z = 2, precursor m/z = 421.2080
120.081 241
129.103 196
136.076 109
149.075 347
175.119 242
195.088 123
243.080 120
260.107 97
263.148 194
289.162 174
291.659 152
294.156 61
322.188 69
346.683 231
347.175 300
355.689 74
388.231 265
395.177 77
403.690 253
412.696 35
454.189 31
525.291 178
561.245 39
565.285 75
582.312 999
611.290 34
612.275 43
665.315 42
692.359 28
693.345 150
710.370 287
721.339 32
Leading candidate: MQGHVNR
Probability correct: 99%
PTMs: none | Chemical formula: C33H56N14O10S | Calculated mass: 840.4025 Da | Precursor error: -1.2 ppm | Bond coverage: 6 of 6 | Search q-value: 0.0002 | Protein: ATP-dependent DNA/RNA helicase DHX36 (DHX36, Q9H2U1) | Position in protein: 423-429 | Taxon: Homo sapiens | Termini: one end was not made by the enzyme | Stretches of unproven order: none
Explained peaks: 582.312: y5 | 347.175: y6-NH3^2 | 710.370: y6 | 388.231: y3 | 175.119: y1 | 263.148: y4^2 | 525.291: y4 | 289.162: y2 | 291.659: y5^2 | 693.345: y6-NH3 | 195.088: internal GH | 243.080: b2-NH3 | 260.107: b2 | 565.285: y5-NH3 | 355.689: y6^2 | 294.156: internal GHV | 412.696: precursor-NH3^2 | 454.189: b4

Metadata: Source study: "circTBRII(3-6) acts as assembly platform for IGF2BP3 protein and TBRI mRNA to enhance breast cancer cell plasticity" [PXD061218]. Sample source (organism): Homo sapiens. Digestion of the proteins employed trypsin. The fragmentation method was HCD, and the measurements were made on Orbitrap Exploris 480.